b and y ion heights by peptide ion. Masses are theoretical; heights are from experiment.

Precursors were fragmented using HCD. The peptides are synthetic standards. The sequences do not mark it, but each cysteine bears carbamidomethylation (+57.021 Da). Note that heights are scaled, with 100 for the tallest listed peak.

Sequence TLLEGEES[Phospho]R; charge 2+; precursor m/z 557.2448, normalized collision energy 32
175.119 ; intensité 14 "y1" / 215.139 ; intensité 100 "b2" / 328.223 ; intensité 11 "b3" / 342.117 ; intensité 2 "y2" / 450.179 ; intensité 2 "y7++" /
457.266 ; intensité 2 "b4" / 471.160 ; intensité 1 "y3" / 657.224 ; intensité 31 "y5" / 786.267 ; intensité 16 "y6" / 899.351 ; intensité 36 "y7"

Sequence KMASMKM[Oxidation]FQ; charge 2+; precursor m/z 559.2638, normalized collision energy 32
147.076 ; intensité 100 "y1" / 260.143 ; intensité 17 "b2" / 294.145 ; intensité 34 "y2" / 331.180 ; intensité 12 "b3" / 418.212 ; intensité 22 "b4" /
441.180 ; intensité 15 "y3" / 549.252 ; intensité 20 "b5" / 569.275 ; intensité 22 "y4" / 677.347 ; intensité 17 "b6" / 787.348 ; intensité 22 "y6" /
858.385 ; intensité 49 "y7" / 971.451 ; intensité 10 "b8" / 989.425 ; intensité 27 "y8"

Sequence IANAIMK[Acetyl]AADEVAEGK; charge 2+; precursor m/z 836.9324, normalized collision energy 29
147.113 ; intensité 4 "y1" / 185.128 ; intensité 11 "b2" / 204.134 ; intensité 17 "y2" / 299.171 ; intensité 46 "b3" / 333.177 ; intensité 9 "y3" /
370.208 ; intensité 68 "b4" / 404.214 ; intensité 26 "y4" / 483.293 ; intensité 15 "b5" / 503.282 ; intensité 9 "y5" / 530.269 ; intensité 1 "y10++" /
595.790 ; intensité 5 "y11++" / 614.333 ; intensité 6 "b6" / 632.325 ; intensité 10 "y6" / 652.332 ; intensité 1 "y12++" / 747.352 ; intensité 17 "y7" /
784.439 ; intensité 4 "b7" / 818.389 ; intensité 34 "y8" / 855.476 ; intensité 4 "b8" / 889.426 ; intensité 62 "y9" / 926.513 ; intensité 2 "b9" /
1041.540 ; intensité 3 "b10" / 1059.532 ; intensité 54 "y10" / 1170.582 ; intensité 2 "b11" / 1190.572 ; intensité 100 "y11" / 1303.656 ; intensité 30 "y12" /
1374.693 ; intensité 7 "y13" / 1488.736 ; intensité 3 "y14"

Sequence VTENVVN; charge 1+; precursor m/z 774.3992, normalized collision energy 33
133.061 ; intensité 6 "y1" / 201.123 ; intensité 18 "b2" / 330.166 ; intensité 9 "b3" / 444.209 ; intensité 100 "b4" / 543.277 ; intensité 65 "b5"

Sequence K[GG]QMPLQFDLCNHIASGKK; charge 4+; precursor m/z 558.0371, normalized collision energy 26
147.113 ; intensité 4 "y1" / 251.626 ; intensité 2 "b3++" / 300.152 ; intensité 10 "b4++" / 356.694 ; intensité 6 "b5++" / 371.204 ; intensité 7 "b2" /
420.723 ; intensité 7 "b6++" / 463.903 ; intensité 6 "y12+++" / 490.298 ; intensité 4 "y5" / 494.258 ; intensité 2 "b7++" / 502.244 ; intensité 26 "b3" /
506.589 ; intensité 2 "y13+++" / 507.761 ; intensité 7 "y9++" / 544.284 ; intensité 3 "y14+++" / 564.303 ; intensité 20 "y10++" / 576.635 ; intensité 4 "y15+++" /
580.617 ; intensité 4 "b13+++" / 599.297 ; intensité 17 "b4" / 620.315 ; intensité 4 "y16+++" / 621.817 ; intensité 34 "y11++" / 633.306 ; intensité 2 "b15+++" /
652.314 ; intensité 4 "b16+++" / 688.328 ; intensité 2 "b10++" / 695.351 ; intensité 100 "y12++" / 712.381 ; intensité 28 "b5" / 759.380 ; intensité 34 "y13++" /
815.922 ; intensité 4 "y14++" / 840.440 ; intensité 10 "b6" / 864.448 ; intensité 3 "y15++" / 1014.515 ; intensité 2 "y9"

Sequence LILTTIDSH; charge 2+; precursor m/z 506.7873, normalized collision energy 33
156.077 ; intensité 100 "y1" / 227.175 ; intensité 67 "b2" / 243.109 ; intensité 54 "y2" / 340.259 ; intensité 3 "b3" / 358.136 ; intensité 39 "y3" /
471.220 ; intensité 21 "y4" / 572.267 ; intensité 35 "y5" / 673.315 ; intensité 54 "y6" / 786.399 ; intensité 84 "y7" / 899.483 ; intensité 5 "y8"

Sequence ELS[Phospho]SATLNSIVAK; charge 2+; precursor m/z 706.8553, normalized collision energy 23
147.113 ; intensité 20 "y1" / 218.150 ; intensité 36 "y2" / 243.134 ; intensité 16 "b2" / 317.218 ; intensité 27 "y3" / 410.132 ; intensité 4 "b3" /
430.302 ; intensité 9 "y4" / 502.293 ; intensité 4 "y10++" / 517.334 ; intensité 19 "y5" / 568.201 ; intensité 5 "b5" / 585.792 ; intensité 6 "y11++" /
631.377 ; intensité 44 "y6" / 642.334 ; intensité 4 "y12++" / 744.461 ; intensité 52 "y7" / 845.509 ; intensité 100 "y8" / 916.546 ; intensité 26 "y9" /
1003.578 ; intensité 11 "y10" / 1170.577 ; intensité 26 "y11" / 1195.561 ; intensité 6 "b11"

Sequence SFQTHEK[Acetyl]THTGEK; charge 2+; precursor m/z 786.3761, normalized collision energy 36
147.113 ; intensité 21 "y1" / 235.108 ; intensité 47 "b2" / 333.177 ; intensité 61 "y3" / 363.166 ; intensité 19 "b3" / 434.225 ; intensité 100 "y4" /
554.773 ; intensité 45 "y9++" / 571.283 ; intensité 41 "y5" / 605.297 ; intensité 13 "y10++" / 672.331 ; intensité 37 "y6" / 730.315 ; intensité 18 "b6" /
842.437 ; intensité 53 "y7" / 900.421 ; intensité 21 "b7" / 971.479 ; intensité 66 "y8" / 1001.469 ; intensité 17 "b8" / 1108.538 ; intensité 88 "y9" /
1209.586 ; intensité 49 "y10"

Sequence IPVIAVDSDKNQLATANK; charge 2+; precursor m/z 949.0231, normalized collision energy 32
147.113 ; intensité 6 "y1" / 211.144 ; intensité 47 "b2" / 261.156 ; intensité 28 "y2" / 310.213 ; intensité 100 "b3" / 332.193 ; intensité 19 "y3" /
423.297 ; intensité 27 "b4" / 433.241 ; intensité 30 "y4" / 494.334 ; intensité 27 "b5" / 504.278 ; intensité 22 "y5" / 593.402 ; intensité 10 "b6" /
617.362 ; intensité 8 "y6" / 640.846 ; intensité 3 "b12++" / 652.826 ; intensité 3 "y12++" / 697.388 ; intensité 3 "b13++" / 702.360 ; intensité 4 "y13++" /
708.429 ; intensité 14 "b7" / 737.878 ; intensité 14 "y14++" / 745.420 ; intensité 8 "y7" / 794.420 ; intensité 27 "y15++" / 843.955 ; intensité 6 "y16++" /
859.463 ; intensité 14 "y8" / 892.481 ; intensité 55 "y17++" / 910.488 ; intensité 6 "b9" / 987.558 ; intensité 18 "y9" / 1038.583 ; intensité 3 "b10" /
1102.585 ; intensité 9 "y10" / 1152.626 ; intensité 4 "b11" / 1189.617 ; intensité 24 "y11" / 1280.684 ; intensité 7 "b12" / 1304.644 ; intensité 46 "y12" /
1393.769 ; intensité 4 "b13" / 1403.713 ; intensité 38 "y13" / 1464.806 ; intensité 5 "b14" / 1474.750 ; intensité 50 "y14" / 1587.834 ; intensité 18 "y15" /
1686.902 ; intensité 13 "y16"

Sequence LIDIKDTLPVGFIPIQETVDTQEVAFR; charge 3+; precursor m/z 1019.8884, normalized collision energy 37
175.119 ; intensité 33 "y1" / 227.175 ; intensité 25 "b2" / 322.187 ; intensité 18 "y2" / 342.202 ; intensité 64 "b3" / 393.224 ; intensité 37 "y3" /
455.286 ; intensité 14 "b4" / 456.774 ; intensité 2 "b8++" / 492.293 ; intensité 33 "y4" / 505.300 ; intensité 8 "b9++" / 583.381 ; intensité 7 "b5" /
621.336 ; intensité 17 "y5" / 656.879 ; intensité 2 "b12++" / 698.408 ; intensité 15 "b6" / 713.421 ; intensité 2 "b13++" / 749.394 ; intensité 20 "y6" /
799.456 ; intensité 23 "b7" / 816.915 ; intensité 4 "y14++" / 850.442 ; intensité 100 "y7" / 873.457 ; intensité 2 "y15++" / 912.540 ; intensité 46 "b8" /
965.469 ; intensité 73 "y8" / 997.564 ; intensité 2 "b18++" / 1009.593 ; intensité 2 "b9" / 1064.537 ; intensité 40 "y9" / 1108.661 ; intensité 4 "b10" /
1165.585 ; intensité 64 "y10" / 1294.627 ; intensité 46 "y11" / 1312.751 ; intensité 13 "b12" / 1422.686 ; intensité 32 "y12" / 1425.835 ; intensité 6 "b13" /
1535.770 ; intensité 10 "y13" / 1632.823 ; intensité 87 "y14" / 1949.997 ; intensité 2 "y17"

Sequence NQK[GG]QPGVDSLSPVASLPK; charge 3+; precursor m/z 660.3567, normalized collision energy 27
147.113 ; intensité 2 "y1" / 243.109 ; intensité 21 "b2" / 244.166 ; intensité 19 "y2" / 356.224 ; intensité 37 "y7++" / 357.250 ; intensité 4 "y3" /
384.193 ; intensité 4 "b6++" / 399.740 ; intensité 14 "y8++" / 433.728 ; intensité 6 "b7++" / 444.282 ; intensité 8 "y4" / 485.247 ; intensité 14 "b3" /
491.241 ; intensité 5 "b8++" / 515.319 ; intensité 11 "y5" / 534.757 ; intensité 13 "b9++" / 591.299 ; intensité 5 "b10++" / 613.305 ; intensité 25 "b4" /
614.387 ; intensité 8 "y6" / 634.815 ; intensité 7 "b11++" / 683.341 ; intensité 3 "b12++" / 683.882 ; intensité 25 "y14++" / 711.440 ; intensité 100 "y7" /
747.912 ; intensité 2 "y15++" / 767.379 ; intensité 7 "b6" / 768.394 ; intensité 3 "b14++" / 798.472 ; intensité 93 "y8" / 866.448 ; intensité 9 "b7" /
868.981 ; intensité 8 "y16++" / 911.556 ; intensité 15 "y9" / 981.475 ; intensité 3 "b8" / 998.588 ; intensité 16 "y10" / 1068.507 ; intensité 5 "b9" /
1113.615 ; intensité 29 "y11" / 1181.591 ; intensité 3 "b10" / 1212.683 ; intensité 3 "y12" / 1268.623 ; intensité 4 "b11" / 1366.758 ; intensité 6 "y14"